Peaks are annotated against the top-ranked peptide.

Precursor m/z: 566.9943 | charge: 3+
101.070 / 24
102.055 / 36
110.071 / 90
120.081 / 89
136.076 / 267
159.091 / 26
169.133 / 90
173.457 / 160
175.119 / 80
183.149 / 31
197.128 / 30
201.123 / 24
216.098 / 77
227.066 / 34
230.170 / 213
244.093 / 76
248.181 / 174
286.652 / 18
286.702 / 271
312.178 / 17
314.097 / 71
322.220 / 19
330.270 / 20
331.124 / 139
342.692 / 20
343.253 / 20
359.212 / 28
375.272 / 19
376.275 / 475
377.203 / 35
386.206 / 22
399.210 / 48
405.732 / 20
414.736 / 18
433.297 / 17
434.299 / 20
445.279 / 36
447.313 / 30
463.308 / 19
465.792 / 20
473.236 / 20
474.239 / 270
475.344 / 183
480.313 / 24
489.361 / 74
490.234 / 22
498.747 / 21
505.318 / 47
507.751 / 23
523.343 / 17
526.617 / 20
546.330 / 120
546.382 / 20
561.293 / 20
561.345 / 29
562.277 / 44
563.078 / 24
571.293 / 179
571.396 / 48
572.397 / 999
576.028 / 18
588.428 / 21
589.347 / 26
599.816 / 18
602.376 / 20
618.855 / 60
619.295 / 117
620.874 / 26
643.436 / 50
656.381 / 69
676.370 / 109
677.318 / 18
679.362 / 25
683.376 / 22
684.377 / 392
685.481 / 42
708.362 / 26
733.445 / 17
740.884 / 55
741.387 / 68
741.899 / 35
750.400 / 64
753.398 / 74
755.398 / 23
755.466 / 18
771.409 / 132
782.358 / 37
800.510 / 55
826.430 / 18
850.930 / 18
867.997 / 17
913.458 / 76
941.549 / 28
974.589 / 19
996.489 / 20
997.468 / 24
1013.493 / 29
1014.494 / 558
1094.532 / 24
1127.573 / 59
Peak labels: [(572.397, "y3"), (1014.494, "b7"), (376.275, "y1"), (684.377, "b4"), (286.702, "y3++"), (474.239, "b2"), (230.170, "tag ion"), (475.344, "y2"), (571.293, "b3"), (331.124, "int SQD"), (771.409, "b5"), (169.133, "int PV-CO"), (216.098, "int SQ"), (244.093, "int QD"), (753.398, "b5-H2O"), (656.381, "a4"), (1127.573, "b8"), (800.510, "y5"), (685.481, "y4"), (102.055, "immonium E"), (197.128, "int PV"), (359.212, "b1"), (101.070, "immonium Q"), (201.123, "int LS"), (997.468, "b7-NH3"), (996.489, "b7-H2O")]
Candidate: (+229.16)-EDPLSQDLPVK(+229.16)
ID confidence: 0.99
Other candidates: nothing close
Modified residues: a TMT 6/10/11-plex tag on the N-terminus and a TMT 6/10/11-plex tag on K11; Calculated monoisotopic mass: 1697.9605 Da; Intensity explained: 59%; Backbone bonds with an ion: 10 of 10; From protein: Cathepsin F (CTSF, Q9UBX1); Protein positions: 172-182; Precursor neutral mass: 1697.961 Da; Order not shown by the fragments: none

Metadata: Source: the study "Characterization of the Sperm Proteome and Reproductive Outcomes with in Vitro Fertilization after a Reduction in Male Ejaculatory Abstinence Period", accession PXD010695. The biological source of the sample is Homo sapiens. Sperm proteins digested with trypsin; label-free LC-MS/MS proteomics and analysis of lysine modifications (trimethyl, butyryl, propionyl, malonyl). Sample details: material: sperm from semen; clinical group: normal. The peptides result from digestion with trypsin. The fragmentation method was HCD, and the measurements were made on Orbitrap Fusion.